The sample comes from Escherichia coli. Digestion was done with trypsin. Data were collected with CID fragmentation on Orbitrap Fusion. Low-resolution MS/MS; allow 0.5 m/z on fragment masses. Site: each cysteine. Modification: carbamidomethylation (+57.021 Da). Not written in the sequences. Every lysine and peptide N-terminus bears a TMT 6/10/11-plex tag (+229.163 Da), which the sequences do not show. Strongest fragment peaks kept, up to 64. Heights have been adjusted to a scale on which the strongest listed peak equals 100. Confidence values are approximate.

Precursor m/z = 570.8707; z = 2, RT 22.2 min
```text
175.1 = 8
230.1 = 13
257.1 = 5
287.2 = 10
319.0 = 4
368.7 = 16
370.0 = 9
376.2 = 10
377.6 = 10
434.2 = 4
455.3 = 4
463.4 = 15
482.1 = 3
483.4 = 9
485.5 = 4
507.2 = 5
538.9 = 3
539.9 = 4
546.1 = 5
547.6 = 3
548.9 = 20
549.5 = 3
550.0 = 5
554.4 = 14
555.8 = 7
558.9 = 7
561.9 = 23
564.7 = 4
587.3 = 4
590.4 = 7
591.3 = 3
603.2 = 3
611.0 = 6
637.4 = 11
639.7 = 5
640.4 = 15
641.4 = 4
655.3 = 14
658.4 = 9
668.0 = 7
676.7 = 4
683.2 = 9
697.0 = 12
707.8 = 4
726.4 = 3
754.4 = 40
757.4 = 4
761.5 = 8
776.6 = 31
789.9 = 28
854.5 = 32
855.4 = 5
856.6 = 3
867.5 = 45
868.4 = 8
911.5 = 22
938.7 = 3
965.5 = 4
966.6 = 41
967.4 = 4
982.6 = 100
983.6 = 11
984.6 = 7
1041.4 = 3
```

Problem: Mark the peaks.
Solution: 175.1 [y1]; 257.1 [y2-NH3]; 287.2 [b1]; 455.3 [a3]; 483.4 [b3]; 554.4 [b4]; 561.9 [precursor-H2O^2]; 587.3 [y5]; 637.4 [b5-H2O]; 640.4 [y6-H2O]; 655.3 [b5]; 658.4 [y6]; 726.4 [a6]; 754.4 [b6]; 757.4 [y7]; 854.5 [y8]; 855.4 [y8 M+1]; 867.5 [b7]; 868.4 [b7 M+1]; 966.6 [b8]; 967.4 [b8 M+1]

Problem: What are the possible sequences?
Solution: GPVATVLVR (secure)

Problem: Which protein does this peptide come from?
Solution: Translation initiation factor IF-2 (infB, P0A706), residues 579 to 587.